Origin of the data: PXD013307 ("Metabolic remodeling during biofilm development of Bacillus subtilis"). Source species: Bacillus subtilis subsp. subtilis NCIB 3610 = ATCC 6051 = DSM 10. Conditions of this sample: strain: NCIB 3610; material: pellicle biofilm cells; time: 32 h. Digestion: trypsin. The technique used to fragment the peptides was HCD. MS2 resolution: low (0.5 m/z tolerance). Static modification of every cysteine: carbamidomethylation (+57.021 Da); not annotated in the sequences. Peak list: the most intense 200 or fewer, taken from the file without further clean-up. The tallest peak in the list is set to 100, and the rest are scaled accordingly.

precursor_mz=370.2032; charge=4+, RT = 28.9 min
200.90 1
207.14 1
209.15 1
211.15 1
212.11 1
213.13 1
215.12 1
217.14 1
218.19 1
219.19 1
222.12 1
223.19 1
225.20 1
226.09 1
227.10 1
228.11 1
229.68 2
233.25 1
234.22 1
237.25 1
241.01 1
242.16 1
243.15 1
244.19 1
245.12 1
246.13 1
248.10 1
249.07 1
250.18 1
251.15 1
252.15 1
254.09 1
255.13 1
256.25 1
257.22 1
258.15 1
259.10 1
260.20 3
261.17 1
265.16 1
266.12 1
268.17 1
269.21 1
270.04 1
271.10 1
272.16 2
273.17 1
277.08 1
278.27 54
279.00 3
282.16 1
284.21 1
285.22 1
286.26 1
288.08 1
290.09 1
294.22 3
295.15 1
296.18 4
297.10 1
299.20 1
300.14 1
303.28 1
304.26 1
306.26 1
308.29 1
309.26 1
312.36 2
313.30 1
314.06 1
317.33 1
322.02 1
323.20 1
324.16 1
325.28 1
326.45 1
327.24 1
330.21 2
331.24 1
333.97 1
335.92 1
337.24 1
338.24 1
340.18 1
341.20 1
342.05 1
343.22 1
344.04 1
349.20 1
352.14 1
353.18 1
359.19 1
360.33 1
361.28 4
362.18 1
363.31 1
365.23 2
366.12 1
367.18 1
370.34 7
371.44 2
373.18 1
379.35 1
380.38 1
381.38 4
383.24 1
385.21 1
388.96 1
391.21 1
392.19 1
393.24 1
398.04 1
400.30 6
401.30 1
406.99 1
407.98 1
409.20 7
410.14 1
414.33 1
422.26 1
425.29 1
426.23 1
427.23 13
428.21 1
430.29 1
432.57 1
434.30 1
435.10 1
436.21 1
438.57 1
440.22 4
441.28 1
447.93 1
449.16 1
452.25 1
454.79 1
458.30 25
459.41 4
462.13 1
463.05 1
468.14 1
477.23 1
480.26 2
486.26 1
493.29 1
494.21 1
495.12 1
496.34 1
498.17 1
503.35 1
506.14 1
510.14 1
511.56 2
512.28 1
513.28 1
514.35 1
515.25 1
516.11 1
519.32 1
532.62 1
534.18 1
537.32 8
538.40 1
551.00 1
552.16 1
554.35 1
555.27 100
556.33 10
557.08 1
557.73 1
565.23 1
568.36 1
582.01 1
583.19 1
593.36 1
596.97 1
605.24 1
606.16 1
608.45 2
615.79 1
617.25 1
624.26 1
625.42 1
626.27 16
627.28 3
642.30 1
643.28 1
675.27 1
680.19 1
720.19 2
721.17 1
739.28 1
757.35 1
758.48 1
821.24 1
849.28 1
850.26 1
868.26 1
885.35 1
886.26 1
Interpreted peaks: [(400.30, "y3 +PRK"), (296.18, "y7^3+"), (361.28, "b6^2+"), (401.30, "y3 M+1")]
Top candidate: VWGIHQDELPRK [0.90]
Mods: none
Precursor error: -0.0 ppm
Matched intensity: 4%
Backbone bonds with an ion: 3 of 11
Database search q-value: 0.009
Source protein: Assimilatory nitrate reductase catalytic subunit (nasC, P42434)
Taxon: Bacillus subtilis
Observed mass: 1476.784 Da
Residues whose order the peaks leave open: V1-H5, D7-L9, P10-K12